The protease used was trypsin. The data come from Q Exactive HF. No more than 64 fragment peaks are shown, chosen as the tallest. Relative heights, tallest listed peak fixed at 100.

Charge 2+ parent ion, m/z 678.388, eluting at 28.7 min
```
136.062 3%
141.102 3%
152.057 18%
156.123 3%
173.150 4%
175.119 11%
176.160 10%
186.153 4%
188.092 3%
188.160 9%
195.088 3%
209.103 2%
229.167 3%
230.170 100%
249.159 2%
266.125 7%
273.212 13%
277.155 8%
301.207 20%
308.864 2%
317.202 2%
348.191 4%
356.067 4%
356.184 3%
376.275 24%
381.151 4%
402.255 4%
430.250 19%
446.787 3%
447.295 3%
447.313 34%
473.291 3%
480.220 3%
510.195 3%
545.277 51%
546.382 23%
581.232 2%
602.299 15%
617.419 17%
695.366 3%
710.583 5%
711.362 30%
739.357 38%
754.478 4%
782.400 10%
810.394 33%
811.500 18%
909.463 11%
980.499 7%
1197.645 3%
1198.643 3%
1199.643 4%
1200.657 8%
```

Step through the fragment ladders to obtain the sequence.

The neutral mass calculated from the precursor m/z 678.388 and charge 2+ is 1354.761 Da.

y ions read from the C-terminal end; the starting point is water plus a proton (19.018):
y1 376.275: +357.257 = K(+229.16)
y2 447.313: +71.038 = A
y3 546.382: +99.069 = V
y4 617.419: +71.037 = A
y5 754.478: +137.059 = H
y6 811.500: +57.022 = G
What is left from the last y ion to MH+: 544.27 = possibly E + W, after taking off the terminal +229.16

Starting from a proton (1.007), the b series reads from the N-terminus:
b1 301.207: +300.200 = A with the terminal +229.16
b2 430.250: +129.043 = E
b3 545.277: +115.027 = D
b4 602.299: +57.022 = G
b5 739.357: +137.058 = H
b6 810.394: +71.037 = A
b7 909.463: +99.069 = V
b8 980.499: +71.036 = A
What is left from the last b ion to MH+ less water: 357.26 = K(+229.16)

So the match is [TMT6plex]-AEDGHAVAK[TMT6plex], and its mass works out to 1354.761 Da.

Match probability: 0.99
Assigned peaks: intact tag 230.170, b3 545.277, b5 739.357, y2 447.313, b6 810.394, a5 711.362, y1 376.275, y3 546.382, b1 301.207, b2 430.250, y6 811.500, y4 617.419, b4 602.299, a1 273.212, b7 909.463, a6 782.400, b8 980.499, internal GHA 266.125, a2 402.255, internal DGHA 381.151, y5 754.478, internal GH 195.088, internal HA 209.103